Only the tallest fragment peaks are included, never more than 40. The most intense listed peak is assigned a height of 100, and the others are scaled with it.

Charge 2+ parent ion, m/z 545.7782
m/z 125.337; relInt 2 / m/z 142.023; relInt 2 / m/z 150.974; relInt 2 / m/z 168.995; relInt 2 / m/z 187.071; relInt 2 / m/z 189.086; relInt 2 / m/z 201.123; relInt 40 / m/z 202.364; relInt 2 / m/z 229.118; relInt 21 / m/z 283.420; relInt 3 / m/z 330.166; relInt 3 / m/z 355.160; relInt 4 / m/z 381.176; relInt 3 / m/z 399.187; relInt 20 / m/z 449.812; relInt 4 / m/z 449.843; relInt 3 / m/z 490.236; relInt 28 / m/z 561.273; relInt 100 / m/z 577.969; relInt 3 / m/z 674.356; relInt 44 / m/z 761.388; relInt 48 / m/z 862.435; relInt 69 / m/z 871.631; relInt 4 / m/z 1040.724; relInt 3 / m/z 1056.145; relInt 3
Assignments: 490.236: y5+; 561.273: y6+ +A; 674.356: y7+ +I; 761.388: y8+ +S; 862.435: y9+ +T; 229.118: b2+ +DI; 330.166: b3+ +T; 399.187: b4-H2O+; 201.123: a2+; 189.086: int(TS)
ID: DITSIASNGGR
Match probability: 0.99
Modifications: none; Measured neutral mass: 1089.542 Da

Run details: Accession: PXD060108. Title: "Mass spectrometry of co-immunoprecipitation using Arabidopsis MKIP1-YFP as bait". This one is from Arabidopsis thaliana. Recorded for this sample: strain: Col-0; extract: anti-YFP co-immunoprecipitate. Protein cleavage by trypsin. Source instrument: Q Exactive. Fragments with a clear isotope pattern were recalculated as singly charged ions.